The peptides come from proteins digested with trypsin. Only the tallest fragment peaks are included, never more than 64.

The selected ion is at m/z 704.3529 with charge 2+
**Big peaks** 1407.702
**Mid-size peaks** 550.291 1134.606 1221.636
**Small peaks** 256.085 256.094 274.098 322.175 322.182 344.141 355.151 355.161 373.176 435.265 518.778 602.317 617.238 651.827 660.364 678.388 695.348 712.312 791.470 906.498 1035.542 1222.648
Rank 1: DASVEDLKDLFR - 99%
Molecular formula: C61H98N16O22; Calculated monoisotopic mass: 1406.7042 Da; Matched intensity: 95%; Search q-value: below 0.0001; Precursor neutral mass: 1406.691 Da; Order taken from the database: D1-A2, F11-R12
Peak annotations: 256.094 b3-18, 274.098 b3, 322.182 y2, 344.141 VED internal, 355.161 b4-18, 373.176 b4, 435.265 y3, 550.291 y4, 602.317 y10-18(2+), 617.238 b6, 678.388 y5, 695.348 p-18(2+), 712.312 b7-18, 791.470 y6, 906.498 y7, 1035.542 y8, 1134.606 y9, 1221.636 y10, 1222.648 y10 isotope, 1407.702 p